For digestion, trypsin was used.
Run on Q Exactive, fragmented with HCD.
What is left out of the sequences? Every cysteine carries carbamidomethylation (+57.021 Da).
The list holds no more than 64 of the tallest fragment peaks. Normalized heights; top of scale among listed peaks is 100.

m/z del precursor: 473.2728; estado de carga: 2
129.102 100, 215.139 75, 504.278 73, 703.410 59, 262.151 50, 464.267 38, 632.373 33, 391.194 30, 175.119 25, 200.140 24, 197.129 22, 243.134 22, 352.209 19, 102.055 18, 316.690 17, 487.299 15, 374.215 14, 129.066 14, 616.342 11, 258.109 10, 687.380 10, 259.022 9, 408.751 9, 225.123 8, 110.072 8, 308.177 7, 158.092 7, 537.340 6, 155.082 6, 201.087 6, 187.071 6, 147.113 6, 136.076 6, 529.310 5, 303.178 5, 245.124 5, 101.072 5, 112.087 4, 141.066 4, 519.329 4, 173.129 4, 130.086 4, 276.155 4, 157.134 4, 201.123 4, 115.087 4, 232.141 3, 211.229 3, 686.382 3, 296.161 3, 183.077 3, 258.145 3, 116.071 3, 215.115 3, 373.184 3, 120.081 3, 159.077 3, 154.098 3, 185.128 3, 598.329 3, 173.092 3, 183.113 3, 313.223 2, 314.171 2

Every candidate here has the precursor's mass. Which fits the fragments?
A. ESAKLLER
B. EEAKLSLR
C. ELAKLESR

Final answer: C, ELAKLESR.

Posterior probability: 0.99
Interpreted peaks:
a1	102.06
Imm-R-17	112.09
internal LA-28	157.13
y1-17	158.09
y1	175.12
internal LA	185.13
internal AK	200.14
a2	215.14
b2-18	225.12
b2	243.13
y2-17	245.12
y2	262.15
b3-18	296.16
y5-17^2+	308.18
internal LAK	313.22
b3	314.17
y5^2+	316.69
y6^2+	352.21
y3-18	373.18
y3	391.19
y7^2+	408.75
precursor-18^2+	464.27
y4	504.28
b5-18	537.34
y5	632.37
y6-17	686.38
y6	703.41
Further peaks fit a co-eluting peptide: AGEAEIAAGR, charge 2, m/z 472.74; its peaks: b2 129.07, y2 232.14, b3 258.11, y3 303.18, y4 374.22, y5 487.30, y6 616.34, y7 687.38